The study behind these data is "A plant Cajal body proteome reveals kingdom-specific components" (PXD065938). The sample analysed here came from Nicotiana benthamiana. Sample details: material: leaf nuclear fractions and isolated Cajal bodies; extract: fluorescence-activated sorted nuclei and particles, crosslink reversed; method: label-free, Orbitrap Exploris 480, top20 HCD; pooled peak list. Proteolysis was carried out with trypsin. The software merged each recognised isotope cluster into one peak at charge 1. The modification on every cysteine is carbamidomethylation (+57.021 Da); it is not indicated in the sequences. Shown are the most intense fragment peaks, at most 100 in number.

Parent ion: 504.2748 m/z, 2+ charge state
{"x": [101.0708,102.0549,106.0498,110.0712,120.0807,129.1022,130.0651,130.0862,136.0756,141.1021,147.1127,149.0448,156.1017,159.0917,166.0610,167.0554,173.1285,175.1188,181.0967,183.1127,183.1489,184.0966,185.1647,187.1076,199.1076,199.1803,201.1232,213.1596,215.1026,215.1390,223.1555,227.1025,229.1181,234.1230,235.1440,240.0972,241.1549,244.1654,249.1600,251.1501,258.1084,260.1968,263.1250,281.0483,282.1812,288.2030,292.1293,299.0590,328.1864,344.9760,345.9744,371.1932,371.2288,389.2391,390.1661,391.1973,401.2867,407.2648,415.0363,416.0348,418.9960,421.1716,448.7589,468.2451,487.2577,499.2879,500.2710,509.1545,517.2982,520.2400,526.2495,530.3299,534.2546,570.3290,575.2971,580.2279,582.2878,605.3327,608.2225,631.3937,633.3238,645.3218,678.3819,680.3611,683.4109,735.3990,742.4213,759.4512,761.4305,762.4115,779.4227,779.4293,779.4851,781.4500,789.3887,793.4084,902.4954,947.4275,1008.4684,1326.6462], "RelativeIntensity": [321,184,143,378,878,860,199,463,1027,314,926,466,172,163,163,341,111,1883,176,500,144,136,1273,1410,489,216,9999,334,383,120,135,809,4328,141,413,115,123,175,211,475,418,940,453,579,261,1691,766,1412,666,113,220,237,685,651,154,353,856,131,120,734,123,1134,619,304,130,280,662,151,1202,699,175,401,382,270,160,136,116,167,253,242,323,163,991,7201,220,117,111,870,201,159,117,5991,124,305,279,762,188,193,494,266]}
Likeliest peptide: DLVYQELK, 99%
Modifications: none
Molecular formula: C46H74N10O15
Error: +1.5 ppm
Cleavages seen: 6 of 7
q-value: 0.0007
Measured neutral mass: 1006.535 Da
Order not shown by the fragments: D1-L2
Peak annotations:
- 101.07: immonium Q
- 102.05: immonium E
- 129.10: y1-H2O
- 130.09: y1-NH3
- 136.08: immonium Y
- 147.11: y1
- 185.16: int LV-CO
- 201.12: a2
- 213.16: int LV
- 229.12: b2
- 240.10: int QE-H2O
- 258.11: int QE
- 260.20: y2
- 292.13: int YQ
- 328.19: b3
- 371.19: int QEL
- 371.23: y3-H2O
- 389.24: y3
- 391.20: int VYQ
- 421.17: int YQE
- 499.29: y4-H2O
- 500.27: y4-NH3
- 517.30: y4
- 520.24: int VYQE
- 534.25: int YQEL
- 680.36: y5
- 779.43: y6